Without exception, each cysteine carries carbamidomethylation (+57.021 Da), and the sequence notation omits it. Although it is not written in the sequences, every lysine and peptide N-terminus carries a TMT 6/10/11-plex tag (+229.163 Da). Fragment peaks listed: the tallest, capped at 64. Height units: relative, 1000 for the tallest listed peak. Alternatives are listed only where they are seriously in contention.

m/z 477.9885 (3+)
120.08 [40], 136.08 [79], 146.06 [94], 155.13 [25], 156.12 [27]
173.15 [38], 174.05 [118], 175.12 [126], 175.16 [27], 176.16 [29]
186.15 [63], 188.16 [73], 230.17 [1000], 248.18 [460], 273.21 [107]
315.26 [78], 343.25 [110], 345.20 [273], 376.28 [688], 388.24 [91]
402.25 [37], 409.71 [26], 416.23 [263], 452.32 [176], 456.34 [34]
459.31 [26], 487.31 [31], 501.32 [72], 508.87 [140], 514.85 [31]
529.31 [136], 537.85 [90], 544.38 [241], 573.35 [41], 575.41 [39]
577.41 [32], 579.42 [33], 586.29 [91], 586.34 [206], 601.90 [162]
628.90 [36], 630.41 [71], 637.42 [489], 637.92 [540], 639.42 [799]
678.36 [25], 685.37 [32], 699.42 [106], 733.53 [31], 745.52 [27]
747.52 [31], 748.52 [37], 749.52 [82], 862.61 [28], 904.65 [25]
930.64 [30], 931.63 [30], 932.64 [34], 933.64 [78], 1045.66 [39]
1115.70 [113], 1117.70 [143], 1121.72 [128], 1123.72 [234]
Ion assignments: 376.28 is y1 +K | 733.53 is y2 +K | 452.32 is y4^2 +GI | 508.87 is y5^2 +I | 544.38 is y6^2 +A | 345.20 is b1 +D | 416.23 is b2 +A | 529.31 is b3 +I | 586.34 is b4 +G | 699.42 is b5 +I | 388.24 is a2 | 501.32 is a3 | 230.17 is intact tag
Sequence: DAIGIKK
Match confidence: confident
Mods: only the fixed ones | Molecular formula: C57[13C]12H121N12[15N]3O16 | Bonds covered: 6 of 6 | From protein: Vascular endothelial zinc finger 1 (VEZF1, Q14119) | Residues: 61-67 | Organism: Homo sapiens | Observed mass: 1430.944 Da | Stretches of unproven order: none

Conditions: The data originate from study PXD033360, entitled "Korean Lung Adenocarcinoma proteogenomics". The sample was obtained from Homo sapiens. Sample details: material: lung tissue; clinical group: never-smoker lung adenocarcinoma without EGFR or ALK alteration; extract: tryptic peptides, high-pH reversed-phase fraction, global proteome; fraction: 17. Digestion was done with trypsin. Fragmentation was carried out by HCD, with Q Exactive as the instrument.